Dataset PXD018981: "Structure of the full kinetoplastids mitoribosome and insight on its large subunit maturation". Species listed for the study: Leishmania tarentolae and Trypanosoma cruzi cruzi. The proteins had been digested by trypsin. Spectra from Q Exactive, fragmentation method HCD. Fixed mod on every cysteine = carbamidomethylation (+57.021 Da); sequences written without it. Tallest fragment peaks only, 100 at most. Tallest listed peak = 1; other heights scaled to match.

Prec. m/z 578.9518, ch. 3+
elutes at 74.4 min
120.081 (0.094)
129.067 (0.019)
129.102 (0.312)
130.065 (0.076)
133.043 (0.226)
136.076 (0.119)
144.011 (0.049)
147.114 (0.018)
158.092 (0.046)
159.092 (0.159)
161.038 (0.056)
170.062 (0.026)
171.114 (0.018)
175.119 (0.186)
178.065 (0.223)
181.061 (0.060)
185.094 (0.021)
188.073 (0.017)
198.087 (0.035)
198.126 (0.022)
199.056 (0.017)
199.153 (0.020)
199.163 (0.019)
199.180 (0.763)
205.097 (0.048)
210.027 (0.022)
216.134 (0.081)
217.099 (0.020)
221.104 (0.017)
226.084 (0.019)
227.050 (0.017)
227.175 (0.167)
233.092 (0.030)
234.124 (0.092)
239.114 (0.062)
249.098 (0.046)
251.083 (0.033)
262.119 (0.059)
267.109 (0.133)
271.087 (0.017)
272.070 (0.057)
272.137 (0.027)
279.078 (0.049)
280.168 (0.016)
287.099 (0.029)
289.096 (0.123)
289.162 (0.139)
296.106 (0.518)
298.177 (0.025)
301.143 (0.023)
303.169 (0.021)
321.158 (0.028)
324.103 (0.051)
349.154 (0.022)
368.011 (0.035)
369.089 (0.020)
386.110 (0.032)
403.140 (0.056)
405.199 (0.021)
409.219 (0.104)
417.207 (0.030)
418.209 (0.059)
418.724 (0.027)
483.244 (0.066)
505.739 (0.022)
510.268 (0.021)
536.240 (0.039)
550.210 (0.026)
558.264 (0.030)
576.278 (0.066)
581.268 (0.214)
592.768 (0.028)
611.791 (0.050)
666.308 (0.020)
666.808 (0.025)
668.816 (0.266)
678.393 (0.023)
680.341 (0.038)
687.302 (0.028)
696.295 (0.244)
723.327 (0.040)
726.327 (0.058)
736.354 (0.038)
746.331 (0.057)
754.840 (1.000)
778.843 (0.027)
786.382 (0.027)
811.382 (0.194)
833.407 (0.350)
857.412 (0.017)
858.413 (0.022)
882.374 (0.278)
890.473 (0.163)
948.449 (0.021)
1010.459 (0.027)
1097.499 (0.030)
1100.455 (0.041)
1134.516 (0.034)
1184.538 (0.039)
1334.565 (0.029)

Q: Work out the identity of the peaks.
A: y(14)^2+ = 754.84 | a(2) = 199.18 | y(12)^2+ = 668.82 | y(15)^2+ = 811.38 | y(1) = 175.12 | b(2) = 227.18 | Y immonium = 136.08 | y(3) = 409.22 | y(8)^2+ = 483.24 | y(10)^2+ = 576.28 | y(13)^2+ = 726.33 | y(14)-17^2+ = 746.33 | y(11)^2+ = 611.79 | y(1)-17 = 158.09 | y(6) = 680.34 | y(10)-17 = 1134.52 | internal GDN = 287.10 | y(2)-17 = 321.16 | y(7)^2+ = 418.72 | y(8)-17 = 948.45 | internal AG = 129.07 | internal LG = 171.11

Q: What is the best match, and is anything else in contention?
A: LLGDNAGEERAAEAYR, 0.99
Looks chimeric with: CQNFSSKWDYENR/3 at m/z 578.58, with b(2) = 289.10 | y(2) = 289.16 | b(3) = 403.14 | b(4) = 550.21 | y(4) = 581.27 | y(5) = 696.30 | y(6) = 882.37 | y(8) = 1097.50 | y(9) = 1184.54